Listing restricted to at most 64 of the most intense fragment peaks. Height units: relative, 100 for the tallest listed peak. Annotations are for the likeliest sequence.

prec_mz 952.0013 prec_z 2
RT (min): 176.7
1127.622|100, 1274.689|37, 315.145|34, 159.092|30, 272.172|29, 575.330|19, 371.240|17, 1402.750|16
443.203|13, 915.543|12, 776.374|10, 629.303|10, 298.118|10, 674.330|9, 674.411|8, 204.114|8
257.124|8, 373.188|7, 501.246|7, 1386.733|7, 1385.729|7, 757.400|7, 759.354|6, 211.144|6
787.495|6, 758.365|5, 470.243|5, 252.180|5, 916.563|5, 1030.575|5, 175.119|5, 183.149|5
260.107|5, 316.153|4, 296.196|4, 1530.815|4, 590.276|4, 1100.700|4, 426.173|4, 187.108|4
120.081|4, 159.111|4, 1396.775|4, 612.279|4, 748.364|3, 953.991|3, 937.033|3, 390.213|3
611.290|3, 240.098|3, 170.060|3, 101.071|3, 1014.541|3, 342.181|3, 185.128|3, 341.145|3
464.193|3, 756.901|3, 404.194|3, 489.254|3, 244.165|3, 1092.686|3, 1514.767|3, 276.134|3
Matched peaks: 175.119 -> y1 | 272.172 -> y2 | 371.240 -> y3 | 575.330 -> y5 | 915.543 -> y8 | 1030.575 -> y9 | 1127.622 -> y10 | 1274.689 -> y11 | 1402.750 -> y12 | 1530.815 -> y13 | 187.108 -> b2 | 373.188 -> b3 | 501.246 -> b4 | 629.303 -> b5 | 776.374 -> b6 | 1385.729 -> y12-NH3 | 756.901 -> y13-H2O++ | 757.400 -> y13-NH3++ | 611.290 -> b5-H2O | 612.279 -> b5-NH3 | 758.365 -> b6-H2O | 759.354 -> b6-NH3 | 159.111 -> a2 | 257.124 -> QQ internal | 276.134 -> QF internal | 315.145 -> WQ internal | 341.145 -> PDQ internal | 404.194 -> QQF internal | 443.203 -> WQQ internal | 590.276 -> WQQF internal | 101.071 -> imm(Q) | 120.081 -> imm(F) | 159.092 -> imm(W) | 1386.733 -> y12-NH3 isotope
Possible sequences:
* SVWQQFPDQIVGFVPR: firm
Modifications: none
Monoisotopic mass: 1901.9788 Da
Mass error: +4.8 ppm
Bonds covered: 11 of 15

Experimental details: The sample originates from Homo sapiens. Spectra were acquired by HCD fragmentation.